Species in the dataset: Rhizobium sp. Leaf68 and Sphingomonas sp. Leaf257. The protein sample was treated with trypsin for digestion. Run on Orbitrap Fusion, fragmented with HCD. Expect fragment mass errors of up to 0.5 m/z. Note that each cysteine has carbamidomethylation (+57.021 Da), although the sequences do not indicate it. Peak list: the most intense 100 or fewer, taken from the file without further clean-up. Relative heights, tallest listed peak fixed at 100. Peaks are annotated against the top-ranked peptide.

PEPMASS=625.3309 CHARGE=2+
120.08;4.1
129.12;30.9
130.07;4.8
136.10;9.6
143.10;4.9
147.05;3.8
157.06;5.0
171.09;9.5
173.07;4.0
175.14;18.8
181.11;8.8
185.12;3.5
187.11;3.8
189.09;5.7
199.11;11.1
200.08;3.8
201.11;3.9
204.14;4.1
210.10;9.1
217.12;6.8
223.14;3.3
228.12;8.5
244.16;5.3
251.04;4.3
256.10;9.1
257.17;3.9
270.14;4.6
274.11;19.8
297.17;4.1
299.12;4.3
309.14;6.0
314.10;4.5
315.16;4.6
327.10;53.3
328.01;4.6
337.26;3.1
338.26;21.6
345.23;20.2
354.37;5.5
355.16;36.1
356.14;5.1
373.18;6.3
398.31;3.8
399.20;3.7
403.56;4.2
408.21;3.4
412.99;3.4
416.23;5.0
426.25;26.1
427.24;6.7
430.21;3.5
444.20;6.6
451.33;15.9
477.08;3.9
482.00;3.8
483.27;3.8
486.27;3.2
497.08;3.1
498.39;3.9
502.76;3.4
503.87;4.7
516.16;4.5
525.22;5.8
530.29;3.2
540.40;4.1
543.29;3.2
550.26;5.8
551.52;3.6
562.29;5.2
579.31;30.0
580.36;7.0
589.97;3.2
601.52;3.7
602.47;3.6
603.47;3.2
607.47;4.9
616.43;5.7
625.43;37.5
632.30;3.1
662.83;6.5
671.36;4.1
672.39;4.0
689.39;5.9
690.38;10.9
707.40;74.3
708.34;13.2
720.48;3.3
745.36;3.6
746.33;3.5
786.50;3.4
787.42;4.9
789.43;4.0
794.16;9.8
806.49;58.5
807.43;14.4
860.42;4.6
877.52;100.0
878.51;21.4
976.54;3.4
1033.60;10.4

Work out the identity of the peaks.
{"175.14": "y1", "338.26": "y2", "451.33": "y3", "579.31": "y4", "707.40": "y5", "806.49": "y6", "877.52": "y7", "976.54": "y8", "1033.60": "y9", "217.12": "b2", "274.11": "b3", "373.18": "b4", "444.20": "b5", "543.29": "b6", "671.36": "b7", "562.29": "y4-NH3", "690.38": "y5-NH3", "789.43": "y6-NH3", "199.11": "b2-H2O", "256.10": "b3-H2O", "355.16": "b4-H2O", "426.25": "b5-H2O", "525.22": "b6-H2O", "189.09": "a2", "345.23": "a4", "136.10": "imm(Y)", "356.14": "b4-H2O iso1", "427.24": "b5-H2O iso1", "580.36": "y4 iso1", "708.34": "y5 iso1", "807.43": "y6 iso1", "878.51": "y7 iso1"}

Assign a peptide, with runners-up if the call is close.
ESGVAVQQLYR (firm, 99%)

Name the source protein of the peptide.
TetR/AcrR family transcriptional regulator (N4G62_03720, A0ABU5LMI7, Sphingomonas sanguinis), residues 70 to 80.